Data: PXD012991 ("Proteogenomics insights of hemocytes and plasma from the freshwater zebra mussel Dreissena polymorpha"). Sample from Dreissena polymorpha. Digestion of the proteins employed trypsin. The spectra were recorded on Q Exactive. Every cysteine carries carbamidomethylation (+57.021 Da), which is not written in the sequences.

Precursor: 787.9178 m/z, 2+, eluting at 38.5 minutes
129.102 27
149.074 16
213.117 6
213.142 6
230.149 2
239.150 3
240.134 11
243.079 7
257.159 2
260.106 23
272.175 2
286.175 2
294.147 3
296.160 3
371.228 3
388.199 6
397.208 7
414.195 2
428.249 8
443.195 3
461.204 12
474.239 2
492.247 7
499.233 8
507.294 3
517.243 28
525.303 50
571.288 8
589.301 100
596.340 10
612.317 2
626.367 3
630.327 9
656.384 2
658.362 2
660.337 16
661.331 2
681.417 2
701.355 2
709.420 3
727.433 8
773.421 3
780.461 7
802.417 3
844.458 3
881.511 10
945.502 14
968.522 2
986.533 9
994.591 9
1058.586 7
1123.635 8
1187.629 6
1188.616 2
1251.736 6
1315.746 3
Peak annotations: y2 = 294.147, y4 = 492.247, y5 = 589.301, y6 = 660.337, y7 = 773.421, y8 = 844.458, y9 = 945.502, y10 = 1058.586, y11 = 1187.629, y12++ = 658.362, b2 = 260.106, b3 = 388.199, b4 = 517.243, b5 = 630.327, b7 = 802.417, b9 = 986.533, y1-H2O = 129.102, y2-CH4SO = 230.149, y4-CH4SO = 428.249, y4-H2O = 474.239, y5-CH4SO = 525.303, y5-H2O = 571.288, y6-CH4SO = 596.340, y7-CH4SO = 709.420, y8-CH4SO = 780.461, y9-CH4SO = 881.511, y10-CH4SO = 994.591, y11-CH4SO = 1123.635, y12-CH4SO = 1251.736, y12-CH4SO++ = 626.367, b2-NH3 = 243.079, b4-H2O = 499.233, b5-H2O = 612.317, b9-H2O = 968.522, int. QK = 257.159, int. ITA = 286.175, int. PPT = 296.160, int. KEI = 371.228, int. PPTM(+15.99) = 443.195
Candidates, best first: {"MQKEITALAPPTM(+15.99)K": "99%"}
Monoisotopic mass: 1573.8208 Da | Precursor mass error: +0.2 ppm | Matched intensity: 83% | Cleavages seen: 10 of 13 | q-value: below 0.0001 | Measured neutral mass: 1573.821 Da | Order not fixed by the main ion series: M1-Q2, P11-T12, M13-K14